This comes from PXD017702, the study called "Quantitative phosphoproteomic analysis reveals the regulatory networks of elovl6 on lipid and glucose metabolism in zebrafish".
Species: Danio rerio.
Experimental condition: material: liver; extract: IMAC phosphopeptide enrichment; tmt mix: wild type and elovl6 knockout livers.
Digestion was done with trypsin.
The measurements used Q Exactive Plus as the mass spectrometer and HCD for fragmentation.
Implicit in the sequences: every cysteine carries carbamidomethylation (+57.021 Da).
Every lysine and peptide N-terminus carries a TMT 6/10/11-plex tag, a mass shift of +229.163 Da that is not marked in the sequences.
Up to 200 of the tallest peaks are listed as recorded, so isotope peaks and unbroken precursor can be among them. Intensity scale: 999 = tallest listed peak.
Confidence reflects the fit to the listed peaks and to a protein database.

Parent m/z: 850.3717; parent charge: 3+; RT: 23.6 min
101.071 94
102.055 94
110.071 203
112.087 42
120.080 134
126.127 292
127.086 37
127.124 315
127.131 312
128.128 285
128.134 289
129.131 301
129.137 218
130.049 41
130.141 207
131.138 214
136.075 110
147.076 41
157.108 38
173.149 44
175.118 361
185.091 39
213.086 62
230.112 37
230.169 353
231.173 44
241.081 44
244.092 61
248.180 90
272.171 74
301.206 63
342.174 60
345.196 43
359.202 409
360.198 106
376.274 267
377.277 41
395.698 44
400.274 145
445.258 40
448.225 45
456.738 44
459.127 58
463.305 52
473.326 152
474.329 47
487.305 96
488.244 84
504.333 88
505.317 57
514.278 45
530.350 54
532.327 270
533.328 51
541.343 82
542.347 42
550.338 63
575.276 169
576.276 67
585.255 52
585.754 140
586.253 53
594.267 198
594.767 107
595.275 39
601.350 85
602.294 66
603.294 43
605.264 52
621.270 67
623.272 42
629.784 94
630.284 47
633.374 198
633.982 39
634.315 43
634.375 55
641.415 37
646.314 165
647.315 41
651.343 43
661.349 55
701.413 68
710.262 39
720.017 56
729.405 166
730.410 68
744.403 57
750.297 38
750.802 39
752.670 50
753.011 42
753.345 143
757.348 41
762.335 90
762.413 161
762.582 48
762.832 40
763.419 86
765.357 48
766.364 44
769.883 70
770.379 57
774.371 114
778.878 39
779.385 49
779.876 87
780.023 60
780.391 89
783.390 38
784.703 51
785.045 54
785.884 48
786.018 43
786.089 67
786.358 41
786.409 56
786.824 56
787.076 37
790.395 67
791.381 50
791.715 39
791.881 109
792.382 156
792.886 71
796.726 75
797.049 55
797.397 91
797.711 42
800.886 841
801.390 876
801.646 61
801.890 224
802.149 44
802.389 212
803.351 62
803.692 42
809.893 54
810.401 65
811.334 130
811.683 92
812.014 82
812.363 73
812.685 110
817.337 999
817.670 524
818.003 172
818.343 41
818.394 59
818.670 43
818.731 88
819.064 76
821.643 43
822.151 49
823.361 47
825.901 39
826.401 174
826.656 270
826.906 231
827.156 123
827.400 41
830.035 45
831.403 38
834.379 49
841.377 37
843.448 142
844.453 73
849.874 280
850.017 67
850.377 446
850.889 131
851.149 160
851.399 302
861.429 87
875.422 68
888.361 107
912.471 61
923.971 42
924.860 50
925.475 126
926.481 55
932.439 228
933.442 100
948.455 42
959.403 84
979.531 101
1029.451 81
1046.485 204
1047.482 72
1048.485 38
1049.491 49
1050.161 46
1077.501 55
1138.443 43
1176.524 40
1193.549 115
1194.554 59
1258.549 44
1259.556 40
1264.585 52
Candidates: {"AVSNQNS[Phospho]CDAFNGTQASEPSR": "high"}
Molecular formula: C96[13C]4H159N31[15N]O42PS
Error: +3.1 ppm
Intensity explained: 31%
Cleavages seen: 17 of 20
Protein match: Tyrosine-protein kinase (yrk, A0AB13A7B9)
Organism: Danio rerio
Neutral mass: 2548.093 Da
Residues the ladder does not order: S7-D9, P19-S20
Identified fragments: y1 +R 175.118; y3 +PS 359.202; y4 +E 488.244; y5 +S 575.276; y6 +A 646.314; y7 +Q 774.371; y8 +T 875.422; y9 +G 932.439; y10 +N 1046.485; y11 +F 1193.549; y12 +A 1264.585; y20^3 750.297; b1 +A 301.206; b2 +V 400.274; b3 +S 487.305; b4 +N 601.350; b5 +Q 729.405; b6 +N 843.448; y1-H2O 157.108; y3-NH3 342.174; y7-NH3 757.348; y10-NH3 1029.451; y11-NH3 1176.524; b7-H3PO4 912.471; a5 701.413; immonium Q 101.071; immonium E 102.055; immonium R-NH3 112.087; immonium F 120.080; intact tag 230.169; reporter ion 126.127; reporter ion 127.124; reporter ion 127.131; reporter ion 128.128; reporter ion 128.134; reporter ion 129.131; reporter ion 129.137; reporter ion 130.141; reporter ion 131.138; intact tag 13C 231.173; y5 13C 576.276; y6 13C 647.315; b5 13C 730.410; b6 13C 844.453; y9 13C 933.442; y10 13C 1047.482; y10 13C2 1048.485; y10 13C3 1049.491; y11 13C 1194.554